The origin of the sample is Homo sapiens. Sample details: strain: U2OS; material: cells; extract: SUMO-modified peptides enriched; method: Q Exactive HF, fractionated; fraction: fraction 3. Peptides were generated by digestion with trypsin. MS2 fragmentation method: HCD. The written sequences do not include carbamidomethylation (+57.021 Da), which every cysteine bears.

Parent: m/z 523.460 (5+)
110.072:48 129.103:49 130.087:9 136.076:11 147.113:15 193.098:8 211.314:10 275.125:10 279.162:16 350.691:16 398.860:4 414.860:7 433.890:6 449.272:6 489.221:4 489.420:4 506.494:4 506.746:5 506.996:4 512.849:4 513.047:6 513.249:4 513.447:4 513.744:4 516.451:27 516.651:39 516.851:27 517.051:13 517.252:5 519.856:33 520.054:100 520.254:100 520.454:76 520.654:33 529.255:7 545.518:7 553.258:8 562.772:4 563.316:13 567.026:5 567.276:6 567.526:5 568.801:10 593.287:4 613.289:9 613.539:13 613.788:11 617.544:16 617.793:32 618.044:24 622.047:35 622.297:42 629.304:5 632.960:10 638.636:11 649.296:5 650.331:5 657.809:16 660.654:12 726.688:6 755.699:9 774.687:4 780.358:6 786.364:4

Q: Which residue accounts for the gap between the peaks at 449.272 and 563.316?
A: With a residue mass of 114.043, asparagine (N) matches the gap of 114.044.

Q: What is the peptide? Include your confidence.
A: KGYSPTHREEEYGKNHHNSSKK (0.99)

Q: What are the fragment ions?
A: 110.072 = imm. H | 129.103 = y1-H2O+ | 130.087 = y1-NH3+ | 136.076 = imm. Y | 147.113 = y1+ | 275.125 = internal HH | 350.691 = y6++ | 433.890 = y11+++ | 449.272 = y4+ | 519.856 = p-H2O^5 | 520.054 = p-NH3^5 | 520.254 = b9-NH3++ | 563.316 = y5+ | 568.801 = y10++ | 593.287 = b10++ | 638.636 = b16+++ | 649.296 = b11-NH3++ | 650.331 = y11++ | 657.809 = b11++ | 660.654 = y16+++ | 726.688 = y18+++ | 755.699 = y19+++ | 780.358 = b20+++

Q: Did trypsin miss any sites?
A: The sequence shows 4: after K1, R8, K14 and K21.

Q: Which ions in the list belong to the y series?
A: y1, y4, y5, y6, y10, y11, y16, y18 and y19.